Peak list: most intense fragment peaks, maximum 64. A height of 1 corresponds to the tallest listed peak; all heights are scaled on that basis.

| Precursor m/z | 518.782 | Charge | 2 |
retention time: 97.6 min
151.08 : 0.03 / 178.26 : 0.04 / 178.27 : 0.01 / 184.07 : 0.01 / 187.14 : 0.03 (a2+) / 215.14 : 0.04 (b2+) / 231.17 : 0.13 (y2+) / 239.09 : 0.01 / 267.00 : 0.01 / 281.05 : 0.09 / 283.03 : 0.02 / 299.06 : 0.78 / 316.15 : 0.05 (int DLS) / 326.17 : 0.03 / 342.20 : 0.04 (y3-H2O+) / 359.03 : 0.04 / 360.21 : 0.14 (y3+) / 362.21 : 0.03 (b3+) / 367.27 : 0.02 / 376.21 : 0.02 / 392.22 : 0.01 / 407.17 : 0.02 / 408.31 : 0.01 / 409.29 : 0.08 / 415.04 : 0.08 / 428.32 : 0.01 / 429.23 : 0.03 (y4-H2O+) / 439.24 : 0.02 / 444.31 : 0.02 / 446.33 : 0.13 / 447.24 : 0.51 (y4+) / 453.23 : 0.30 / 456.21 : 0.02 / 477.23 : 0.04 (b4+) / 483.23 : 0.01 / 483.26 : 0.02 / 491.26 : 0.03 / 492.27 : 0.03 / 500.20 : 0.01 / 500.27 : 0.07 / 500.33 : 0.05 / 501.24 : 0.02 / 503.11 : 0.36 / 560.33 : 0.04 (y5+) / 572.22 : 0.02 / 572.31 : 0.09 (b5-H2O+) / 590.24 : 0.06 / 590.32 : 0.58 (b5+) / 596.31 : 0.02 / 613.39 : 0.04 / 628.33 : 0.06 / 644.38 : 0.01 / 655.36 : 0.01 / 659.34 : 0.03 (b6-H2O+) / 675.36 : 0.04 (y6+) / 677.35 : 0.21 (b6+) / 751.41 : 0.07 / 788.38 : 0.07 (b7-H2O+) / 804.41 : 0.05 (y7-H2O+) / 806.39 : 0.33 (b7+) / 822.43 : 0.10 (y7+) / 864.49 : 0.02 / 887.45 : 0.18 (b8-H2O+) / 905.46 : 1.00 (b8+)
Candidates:
* TIFDLSEVL (0.99)
Modifications: none | Monoisotopic mass: 1035.5488 Da | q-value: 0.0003 | Residues the ladder does not order: T1-I2

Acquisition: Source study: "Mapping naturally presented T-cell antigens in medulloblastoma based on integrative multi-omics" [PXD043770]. Material from Homo sapiens was analysed. The sample: material: brain tumor tissue; clinical group: medulloblastoma; extract: HLA class I immunoprecipitation (W6/32). These are peptides measured without any protease digest. Peptides were fragmented with CID and the spectra were recorded on Orbitrap Fusion Lumos.